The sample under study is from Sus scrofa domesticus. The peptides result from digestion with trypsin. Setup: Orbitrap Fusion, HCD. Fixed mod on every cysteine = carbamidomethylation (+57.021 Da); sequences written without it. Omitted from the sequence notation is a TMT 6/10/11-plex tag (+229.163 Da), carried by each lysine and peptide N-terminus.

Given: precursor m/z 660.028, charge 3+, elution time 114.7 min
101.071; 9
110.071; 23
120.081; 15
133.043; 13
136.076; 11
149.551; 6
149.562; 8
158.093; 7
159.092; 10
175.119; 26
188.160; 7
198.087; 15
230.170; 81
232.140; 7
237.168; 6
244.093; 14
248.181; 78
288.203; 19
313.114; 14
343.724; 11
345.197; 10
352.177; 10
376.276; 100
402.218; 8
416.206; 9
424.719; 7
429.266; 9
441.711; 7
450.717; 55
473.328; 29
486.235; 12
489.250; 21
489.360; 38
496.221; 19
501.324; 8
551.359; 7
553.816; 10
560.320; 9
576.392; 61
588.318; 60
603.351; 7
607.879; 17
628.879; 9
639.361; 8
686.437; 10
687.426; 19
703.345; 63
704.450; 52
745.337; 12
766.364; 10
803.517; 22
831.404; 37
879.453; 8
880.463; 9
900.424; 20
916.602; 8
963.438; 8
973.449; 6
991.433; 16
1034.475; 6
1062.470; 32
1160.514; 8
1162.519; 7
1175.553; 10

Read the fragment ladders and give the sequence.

The uncharged mass of the precursor at m/z 660.028 (3+) is 1977.062 Da.

Starting from water plus a proton (19.018), the y series reads from the C-terminus:
y1 376.276: +357.258 = K(+229.16)
y2 489.360: +113.084 = L/I
y3 576.392: +87.032 = S
y4 704.450: +128.058 = Q
y5 803.517: +99.067 = V
y6 916.602: +113.085 = L/I
End of the y ladder to MH+: 1061.47 = an open gap

b ions read from the N-terminal end; the starting point is a proton (1.007):
b2 402.218: +401.211 = a gap consistent with D + G, after taking off the terminal +229.16
b3 489.250: +87.032 = S
b4 588.318: +99.068 = V
b5 703.345: +115.027 = D
b6 831.404: +128.059 = Q
b7 991.433: +160.029 = C(+57.02)
b8 1062.470: +71.037 = A
b9 1175.553: +113.083 = L/I

Sequence with mass gaps: <401.211>SVDQCALVQSLK. Each L may be isoleucine.

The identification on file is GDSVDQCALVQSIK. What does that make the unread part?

- [+229.1629]-GD: calculated 401.211, observed 401.211
Peptide mass: 1977.061 Da (calculated).

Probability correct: 0.99
Peak labels: y1 = 376.276 | tag ion = 230.170 | b5 = 703.345 | y3 = 576.392 | b4 = 588.318 | y4 = 704.450 | y2 = 489.360 | b6 = 831.404 | b8 = 1062.470 | y5 = 803.517 | b3 = 489.250 | y4-17 = 687.426 | b7 = 991.433 | int. DQ = 244.093 | immonium C(cam) = 133.043 | y4-18^2+ = 343.724 | y4-18 = 686.437 | b9 = 1175.553 | immonium Q = 101.071 | a4 = 560.320 | a7 = 963.438 | b2 = 402.218 | y6 = 916.602 | a8 = 1034.475